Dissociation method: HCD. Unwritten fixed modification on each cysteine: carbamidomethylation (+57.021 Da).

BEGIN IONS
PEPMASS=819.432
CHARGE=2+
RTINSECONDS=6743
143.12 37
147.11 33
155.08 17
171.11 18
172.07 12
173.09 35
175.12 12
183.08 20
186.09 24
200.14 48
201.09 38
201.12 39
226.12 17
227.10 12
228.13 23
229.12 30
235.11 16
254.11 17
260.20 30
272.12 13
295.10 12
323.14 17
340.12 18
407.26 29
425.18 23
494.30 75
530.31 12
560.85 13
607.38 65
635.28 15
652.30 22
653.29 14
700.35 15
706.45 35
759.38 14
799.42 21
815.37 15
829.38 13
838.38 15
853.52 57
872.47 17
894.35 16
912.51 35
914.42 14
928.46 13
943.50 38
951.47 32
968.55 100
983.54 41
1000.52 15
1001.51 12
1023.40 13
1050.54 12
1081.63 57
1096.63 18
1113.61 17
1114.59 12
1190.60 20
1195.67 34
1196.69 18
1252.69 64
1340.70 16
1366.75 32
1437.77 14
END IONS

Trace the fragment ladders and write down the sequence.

The precursor, m/z 819.432 with charge state 2+, has neutral mass 1636.849 Da.

y fragments, read from the C-terminus, starting with one water and one proton (19.018):
y1 147.11: +128.09 = K
y2 260.20: +113.09 = L/I
y3 407.26: +147.06 = F
y4 494.30: +87.04 = S
y5 607.38: +113.08 = L/I
y6 706.45: +99.07 = V
y7 853.52: +147.07 = F
y8 968.55: +115.03 = D
y9 1081.63: +113.08 = L/I
y10 1195.67: +114.04 = N
y11 1252.69: +57.02 = G
y12 1366.75: +114.06 = N
y13 1437.77: +71.02 = A
Beyond the last y ion, up to the whole peptide (MH+): 200.09 = a gap (could be A + E, in either order)

b ions, from the N-terminus, starting at a proton (1.007):
b2 201.09: +200.08 = a gap (could be A + E, in either order)
b3 272.12: +71.03 = A

What the steps support is [gap 200.08]ANGNLDFVLSFLK; they leave the rest open. Read L as L or I.

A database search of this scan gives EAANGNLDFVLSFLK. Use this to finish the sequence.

- EA: calculated 200.080, observed 200.08
Whole peptide: calculated 1636.846 Da, measured 1636.849.

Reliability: 99%
Labelled peaks: 147.11 = y1 | 172.07 = internal NG | 173.09 = a2 | 183.08 = b2-H2O | 186.09 = internal AN | 200.14 = internal NL-CO | 201.09 = b2 | 201.12 = internal LS | 228.13 = internal NL | 229.12 = internal LD | 235.11 = internal SF | 254.11 = b3-H2O | 260.20 = y2 | 272.12 = b3 | 407.26 = y3 | 425.18 = b5-H2O | 494.30 = y4 | 607.38 = y5 | 652.30 = b7-H2O | 653.29 = b7-NH3 | 706.45 = y6 | 853.52 = y7 | 968.55 = y8 | 1081.63 = y9 | 1195.67 = y10 | 1252.69 = y11 | 1366.75 = y12 | 1437.77 = y13